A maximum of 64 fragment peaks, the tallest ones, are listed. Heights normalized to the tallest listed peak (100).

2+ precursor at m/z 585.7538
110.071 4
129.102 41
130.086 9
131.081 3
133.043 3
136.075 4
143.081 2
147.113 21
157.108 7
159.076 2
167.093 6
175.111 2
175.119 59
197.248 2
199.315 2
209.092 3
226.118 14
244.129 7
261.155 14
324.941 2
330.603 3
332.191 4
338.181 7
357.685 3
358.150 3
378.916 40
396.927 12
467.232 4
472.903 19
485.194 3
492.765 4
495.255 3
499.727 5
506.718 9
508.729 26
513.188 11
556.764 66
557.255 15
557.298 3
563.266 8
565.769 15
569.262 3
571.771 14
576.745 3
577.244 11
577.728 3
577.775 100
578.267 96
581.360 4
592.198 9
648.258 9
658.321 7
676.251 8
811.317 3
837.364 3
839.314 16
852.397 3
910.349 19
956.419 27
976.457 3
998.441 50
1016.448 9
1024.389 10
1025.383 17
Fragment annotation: 147.113 = y1 +K, 261.155 = y2 +N, 332.191 = y3 +A, 495.255 = y4 +Y, 658.321 = y5 +Y, 852.397 = y6 +H(cam), 506.718 = y7^2 +C(cam), 159.076 = b2 +GT, 513.188 = b4 +C(cam)H(cam), 676.251 = b5 +Y, 839.314 = b6 +Y, 910.349 = b7 +A, 1024.389 = b8 +N, 129.102 = y1-H2O, 130.086 = y1-NH3, 244.129 = y2-NH3, 131.081 = a2, 485.194 = a4, 648.258 = a5, 811.317 = a6, 576.745 = prec-H2O^2, 577.244 = prec-NH3^2, 110.071 = imm. H, 133.043 = imm. C(cam), 136.075 = imm. Y
Call: GTC(cam)H(cam)YYANK (probable)
Formula: C50H71N15O16S
Error: +0.6 ppm
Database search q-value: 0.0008
Measured neutral mass: 1169.493 Da
Stretches of unproven order: G1-T2

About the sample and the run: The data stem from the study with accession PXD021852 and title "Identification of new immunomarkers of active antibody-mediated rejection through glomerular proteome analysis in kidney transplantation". In terms of species, the sample is from Homo sapiens. Proteolytic enzyme: trypsin. Data were collected on Orbitrap Fusion Lumos.